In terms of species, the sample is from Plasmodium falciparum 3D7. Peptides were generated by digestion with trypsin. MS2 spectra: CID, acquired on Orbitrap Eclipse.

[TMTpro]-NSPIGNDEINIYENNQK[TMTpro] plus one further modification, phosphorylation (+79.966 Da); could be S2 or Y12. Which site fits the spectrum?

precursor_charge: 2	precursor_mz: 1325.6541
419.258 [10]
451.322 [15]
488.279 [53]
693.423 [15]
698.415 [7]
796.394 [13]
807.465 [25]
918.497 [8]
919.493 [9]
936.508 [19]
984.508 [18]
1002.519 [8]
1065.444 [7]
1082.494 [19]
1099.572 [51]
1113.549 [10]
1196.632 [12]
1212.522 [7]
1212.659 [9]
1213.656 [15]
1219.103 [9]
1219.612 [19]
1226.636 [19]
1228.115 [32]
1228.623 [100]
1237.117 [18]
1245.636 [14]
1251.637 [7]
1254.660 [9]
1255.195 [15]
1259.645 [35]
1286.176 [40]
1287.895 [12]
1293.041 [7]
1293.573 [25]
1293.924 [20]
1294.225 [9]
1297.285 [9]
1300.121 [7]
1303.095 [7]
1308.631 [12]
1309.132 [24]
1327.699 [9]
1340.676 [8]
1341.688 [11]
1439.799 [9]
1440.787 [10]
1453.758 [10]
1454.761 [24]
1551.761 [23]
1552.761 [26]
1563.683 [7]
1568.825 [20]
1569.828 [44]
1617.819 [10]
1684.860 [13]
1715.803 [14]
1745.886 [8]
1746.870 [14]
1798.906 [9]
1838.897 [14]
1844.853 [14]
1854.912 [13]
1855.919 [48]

It is on S2, making the peptide [TMTpro]-NS[Phospho]PIGNDEINIYENNQK[TMTpro]. Looking at b7 at 1082.494, y6 at 1099.572 and y10 at 1568.825, the match is with S2, not with Y12.

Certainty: 99%
Ions assigned: b1 = 419.258, y1 = 451.322, b2-H3PO4 = 488.279, y3 = 693.423, b4-H3PO4 = 698.415, b4 = 796.394, y4 = 807.465, y5-H2O = 918.497, y5-H2O M+1 = 919.493, y5 = 936.508, y14++ = 984.508, b7 = 1082.494, y6 = 1099.572, b8-H3PO4 = 1113.549, y7 = 1212.659, b9-H3PO4 = 1226.636, b10-H3PO4 = 1340.676, b10-H3PO4 M+1 = 1341.688, b11-H3PO4 = 1453.758, y10 = 1568.825, b13-H3PO4 = 1745.886, y13 = 1854.912